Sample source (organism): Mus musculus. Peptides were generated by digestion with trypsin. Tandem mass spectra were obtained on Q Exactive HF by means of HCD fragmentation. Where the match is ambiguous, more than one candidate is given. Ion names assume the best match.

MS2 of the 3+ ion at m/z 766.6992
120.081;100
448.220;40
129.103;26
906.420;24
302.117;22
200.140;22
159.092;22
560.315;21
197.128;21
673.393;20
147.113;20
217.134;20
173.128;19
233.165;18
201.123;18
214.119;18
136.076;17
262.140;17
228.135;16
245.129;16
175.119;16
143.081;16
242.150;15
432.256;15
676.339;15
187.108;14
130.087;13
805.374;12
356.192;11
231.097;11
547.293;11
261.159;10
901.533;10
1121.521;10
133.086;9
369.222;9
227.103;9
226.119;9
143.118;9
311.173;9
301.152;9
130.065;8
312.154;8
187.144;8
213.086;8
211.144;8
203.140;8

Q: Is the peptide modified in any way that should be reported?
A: Yes; oxidation on M11.

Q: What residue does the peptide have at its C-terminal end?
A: K (lysine).

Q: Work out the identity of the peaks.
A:
- 147.113: y1 +K
- 262.140: y2 +D
- 448.220: y3 +W
- 547.293: y4 +V
- 676.339: y5 +E
- 805.374: y6 +E
- 906.420: y7 +T
- 143.081: b2 +AA
- 242.150: b3 +V
- 356.192: b4 +N
- 129.103: y1-H2O
- 130.087: y1-NH3
- 173.128: int(VT-CO)
- 200.140: int(NL-CO)
- 201.123: int(VT)
- 213.086: int(TE-H2O)
- 214.119: int(VN)
- 217.134: int(PF-CO)
- 228.135: int(NL)
- 231.097: int(TE)
- 245.129: int(PF)
- 302.117: int(WD)
- 311.173: int(VNP)
- 120.081: imm. F
- 159.092: imm. W

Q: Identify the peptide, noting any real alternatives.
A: AAVNPFFGNLM[Oxidation]DVTEEVWDK
Chance of being right: 99%

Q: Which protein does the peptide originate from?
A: Dehydrogenase/reductase SDR family member 4 (Dhrs4, Q99LB2), residues 118 to 137.